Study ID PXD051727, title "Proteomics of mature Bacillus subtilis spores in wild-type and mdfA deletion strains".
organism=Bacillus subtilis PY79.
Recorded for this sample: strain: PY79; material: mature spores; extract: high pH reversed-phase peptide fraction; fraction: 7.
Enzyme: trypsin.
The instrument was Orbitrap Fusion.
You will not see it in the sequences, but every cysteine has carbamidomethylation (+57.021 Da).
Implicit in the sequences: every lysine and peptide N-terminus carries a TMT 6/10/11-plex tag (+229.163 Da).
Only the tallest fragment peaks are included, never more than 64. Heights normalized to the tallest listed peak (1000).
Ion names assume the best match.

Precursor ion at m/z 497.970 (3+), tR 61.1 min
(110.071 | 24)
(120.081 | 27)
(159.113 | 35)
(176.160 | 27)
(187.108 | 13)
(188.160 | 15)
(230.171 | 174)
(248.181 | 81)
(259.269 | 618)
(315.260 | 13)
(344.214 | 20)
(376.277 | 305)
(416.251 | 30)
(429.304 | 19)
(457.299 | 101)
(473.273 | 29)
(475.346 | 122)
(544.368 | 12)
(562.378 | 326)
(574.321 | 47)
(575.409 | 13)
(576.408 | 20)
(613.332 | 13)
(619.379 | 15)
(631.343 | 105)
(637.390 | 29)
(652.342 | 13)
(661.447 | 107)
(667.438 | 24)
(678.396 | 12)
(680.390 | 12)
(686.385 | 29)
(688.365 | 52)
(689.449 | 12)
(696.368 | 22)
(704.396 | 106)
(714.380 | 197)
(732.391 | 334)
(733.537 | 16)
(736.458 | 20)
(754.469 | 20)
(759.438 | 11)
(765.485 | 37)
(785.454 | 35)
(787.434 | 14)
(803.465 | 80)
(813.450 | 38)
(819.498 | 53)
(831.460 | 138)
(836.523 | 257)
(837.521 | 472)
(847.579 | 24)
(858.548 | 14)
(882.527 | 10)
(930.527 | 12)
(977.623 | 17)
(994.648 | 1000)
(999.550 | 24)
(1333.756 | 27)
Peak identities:
ion	m/z
y1 +K	376.277
y2 +V	475.346
y3 +S	562.378
y4 +V	661.447
b1 +W	416.251
b2 +G	473.273
b3 +T	574.321
b4 +G	631.343
b5 +T	732.391
b6 +V	831.460
b7 +V	930.527
y3-H2O	544.368
b4-H2O	613.332
b5-H2O	714.380
b6-H2O	813.450
b8-H2O	999.550
a5	704.396
a6	803.465
whole tag	230.171
Candidate: WGTGTVVSVK 99%
Modifications: only the fixed ones
Formula: C63[13C]8H116N14[15N]2O18
Explained intensity: 40%
Bond coverage: 9 of 9
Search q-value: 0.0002
Protein: ATP-dependent DNA helicase PcrA (pcrA, O34580)
Protein positions: 699-708
Order not fixed by the main ion series: none